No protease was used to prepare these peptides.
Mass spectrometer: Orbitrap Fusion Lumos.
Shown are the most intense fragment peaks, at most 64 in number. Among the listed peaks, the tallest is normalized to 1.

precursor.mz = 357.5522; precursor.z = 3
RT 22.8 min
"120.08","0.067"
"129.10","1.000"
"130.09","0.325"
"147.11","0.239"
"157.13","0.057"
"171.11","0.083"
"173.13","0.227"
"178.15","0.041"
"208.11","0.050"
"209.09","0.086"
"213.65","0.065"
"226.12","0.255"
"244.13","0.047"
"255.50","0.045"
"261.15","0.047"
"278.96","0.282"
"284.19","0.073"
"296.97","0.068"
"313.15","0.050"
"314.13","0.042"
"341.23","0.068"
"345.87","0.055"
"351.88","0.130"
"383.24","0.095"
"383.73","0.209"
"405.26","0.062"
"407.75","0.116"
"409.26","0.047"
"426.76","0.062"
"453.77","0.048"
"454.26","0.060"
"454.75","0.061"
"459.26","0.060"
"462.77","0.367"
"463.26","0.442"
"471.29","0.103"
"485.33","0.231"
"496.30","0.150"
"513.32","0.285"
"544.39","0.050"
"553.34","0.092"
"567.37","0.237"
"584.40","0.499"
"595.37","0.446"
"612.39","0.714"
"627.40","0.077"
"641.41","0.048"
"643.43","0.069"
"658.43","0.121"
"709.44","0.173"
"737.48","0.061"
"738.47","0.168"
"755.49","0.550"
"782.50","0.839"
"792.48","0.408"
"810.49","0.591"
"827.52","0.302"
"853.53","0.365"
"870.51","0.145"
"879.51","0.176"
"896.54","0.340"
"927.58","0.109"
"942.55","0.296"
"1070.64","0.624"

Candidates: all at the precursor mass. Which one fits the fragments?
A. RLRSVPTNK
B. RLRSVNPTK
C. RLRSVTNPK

RLRSVPTNK, labeled A. Count of matched b and y ions: 9 for A, 6 for B and 6 for C.

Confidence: very high
Peak identities:
- 129.10: y1-H2O
- 130.09: y1-NH3
- 147.11: y1
- 213.65: b3 2+
- 244.13: y2-NH3
- 261.15: y2
- 313.15: int. PTN
- 351.88: prec-NH3 3+
- 409.26: b3-NH3
- 453.77: b8-H2O 2+
- 454.26: b8-NH3 2+
- 459.26: y4
- 462.77: b8 2+
- 485.33: a4
- 496.30: b4-NH3
- 513.32: b4
- 584.40: a5
- 595.37: b5-NH3
- 612.39: b5
- 709.44: b6
- 782.50: a7
- 792.48: b7-H2O
- 810.49: b7
- 1070.64: prec
Further peaks fit a co-eluting peptide: TVDPNKRLK (3+), giving y4 544.39, y5 658.43, y6 755.49, y7 870.51